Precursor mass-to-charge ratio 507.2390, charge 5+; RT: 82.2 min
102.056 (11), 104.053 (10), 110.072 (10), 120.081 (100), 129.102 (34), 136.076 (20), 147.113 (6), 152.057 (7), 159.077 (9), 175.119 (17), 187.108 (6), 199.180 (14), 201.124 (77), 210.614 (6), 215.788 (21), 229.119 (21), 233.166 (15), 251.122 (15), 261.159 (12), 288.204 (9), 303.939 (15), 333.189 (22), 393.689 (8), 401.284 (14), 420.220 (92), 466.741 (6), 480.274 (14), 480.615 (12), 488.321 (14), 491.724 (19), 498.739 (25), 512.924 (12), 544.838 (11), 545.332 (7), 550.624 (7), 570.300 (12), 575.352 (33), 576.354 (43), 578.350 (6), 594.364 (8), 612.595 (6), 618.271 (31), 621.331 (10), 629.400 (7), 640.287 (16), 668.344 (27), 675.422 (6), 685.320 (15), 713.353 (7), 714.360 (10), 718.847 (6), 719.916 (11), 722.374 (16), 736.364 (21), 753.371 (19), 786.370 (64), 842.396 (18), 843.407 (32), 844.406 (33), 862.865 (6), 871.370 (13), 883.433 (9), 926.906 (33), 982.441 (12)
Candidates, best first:
  KAMDFYDPARHEEFDFISGTR (90%)
Formula: C113H162N30O35S; Neutral mass: 2531.159 Da; Stretches of unproven order: K1-D7, P8-D15, F16-I17, G19-T20
Assignments: 175.119 (y1), 333.189 (y3), 420.220 (y4), 210.614 (y4++), 871.370 (b7), 926.906 (b15++), 618.271 (b15+++), 102.056 (imm(E)), 104.053 (imm(M)), 110.072 (imm(H)), 120.081 (imm(F)), 136.076 (imm(Y))

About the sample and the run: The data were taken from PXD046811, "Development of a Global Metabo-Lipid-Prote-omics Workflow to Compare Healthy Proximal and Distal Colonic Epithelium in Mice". Organism: Mus musculus. Sample details: genotype: wild type; health: healthy. The digesting enzyme was trypsin. Peptides were fragmented with HCD and the spectra were recorded on Q Exactive HF-X.